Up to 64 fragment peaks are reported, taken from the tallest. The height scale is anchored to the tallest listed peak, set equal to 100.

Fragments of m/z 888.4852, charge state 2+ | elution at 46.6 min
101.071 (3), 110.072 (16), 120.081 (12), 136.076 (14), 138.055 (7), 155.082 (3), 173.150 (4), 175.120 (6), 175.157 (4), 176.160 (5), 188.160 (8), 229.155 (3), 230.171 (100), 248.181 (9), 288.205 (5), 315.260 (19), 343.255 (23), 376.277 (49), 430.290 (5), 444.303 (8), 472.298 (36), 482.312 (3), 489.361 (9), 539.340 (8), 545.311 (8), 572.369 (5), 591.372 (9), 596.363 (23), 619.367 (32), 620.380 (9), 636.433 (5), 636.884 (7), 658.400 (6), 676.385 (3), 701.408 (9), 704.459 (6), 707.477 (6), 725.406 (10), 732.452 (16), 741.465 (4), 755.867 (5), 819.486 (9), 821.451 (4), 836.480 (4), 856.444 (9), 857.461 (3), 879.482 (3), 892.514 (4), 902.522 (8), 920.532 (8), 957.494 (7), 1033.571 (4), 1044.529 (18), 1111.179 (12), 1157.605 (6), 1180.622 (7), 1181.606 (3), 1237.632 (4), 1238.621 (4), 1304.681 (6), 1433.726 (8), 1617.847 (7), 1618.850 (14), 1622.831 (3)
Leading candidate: [+229.1629]-IEFISTMEGYK[+229.1629]
Conf.: 0.99
Chemical formula: C76[13C]8H132N14[15N]2O23S
Precursor error: -1.3 ppm
Bonds covered: 10 of 10
Protein: Gamma-glutamyl hydrolase (GGH, Q92820)
Species: Homo sapiens
Observed mass: 1774.956 Da
Annotated peaks:
120.081 immonium F
136.076 immonium Y
230.171 intact tag
315.260 a1
343.255 b1
376.277 y1
444.303 a2
472.298 b2
539.340 y2
591.372 a3
596.363 y3
619.367 b3
704.459 a4
725.406 y4
732.452 b4
819.486 b5
856.444 y5
879.482 precursor-H2O^2+
902.522 b6-H2O
920.532 b6
957.494 y6
1033.571 b7-H2O
1044.529 y7
1157.605 y8
1180.622 b8
1237.632 b9
1304.681 y9
1433.726 y10

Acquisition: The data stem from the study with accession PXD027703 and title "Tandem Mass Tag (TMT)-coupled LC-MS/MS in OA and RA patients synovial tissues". Source organism: Homo sapiens. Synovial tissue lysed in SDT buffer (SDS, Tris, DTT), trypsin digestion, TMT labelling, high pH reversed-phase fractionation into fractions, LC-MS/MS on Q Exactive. The protease used was trypsin. Instrument: Q Exactive, HCD.